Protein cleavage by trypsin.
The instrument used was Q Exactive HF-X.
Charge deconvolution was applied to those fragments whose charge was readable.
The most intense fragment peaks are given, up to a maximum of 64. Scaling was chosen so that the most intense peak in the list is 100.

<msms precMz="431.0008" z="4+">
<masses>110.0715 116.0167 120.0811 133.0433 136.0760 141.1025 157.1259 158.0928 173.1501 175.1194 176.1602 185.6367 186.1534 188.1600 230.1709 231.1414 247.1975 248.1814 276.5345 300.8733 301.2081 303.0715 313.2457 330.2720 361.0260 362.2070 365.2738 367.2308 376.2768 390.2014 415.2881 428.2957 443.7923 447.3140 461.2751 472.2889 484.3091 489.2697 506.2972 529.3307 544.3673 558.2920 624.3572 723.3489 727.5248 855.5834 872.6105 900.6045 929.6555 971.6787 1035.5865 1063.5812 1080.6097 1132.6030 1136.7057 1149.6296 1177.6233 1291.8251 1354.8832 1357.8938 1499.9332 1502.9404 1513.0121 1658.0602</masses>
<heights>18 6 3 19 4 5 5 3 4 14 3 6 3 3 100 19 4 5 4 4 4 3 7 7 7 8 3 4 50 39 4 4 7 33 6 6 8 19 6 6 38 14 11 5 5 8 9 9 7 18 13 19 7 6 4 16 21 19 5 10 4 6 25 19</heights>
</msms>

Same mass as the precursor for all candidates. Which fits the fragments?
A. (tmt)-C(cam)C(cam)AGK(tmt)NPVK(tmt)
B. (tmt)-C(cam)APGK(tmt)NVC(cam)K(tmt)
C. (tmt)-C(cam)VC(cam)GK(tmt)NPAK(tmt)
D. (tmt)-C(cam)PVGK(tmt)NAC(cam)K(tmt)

(C)

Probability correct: 0.99
Marked peaks:
133.0433	immonium C(cam)
230.1709	tag ion
362.2070	a1+
376.2768	y1+
390.2014	b1+
447.3140	y2+
461.2751	a2+
489.2697	b2+
529.3307	int(GK(tmt)N)
544.3673	y3+
1035.5865	a5+
1063.5812	b5+
1149.6296	a6+
1177.6233	b6+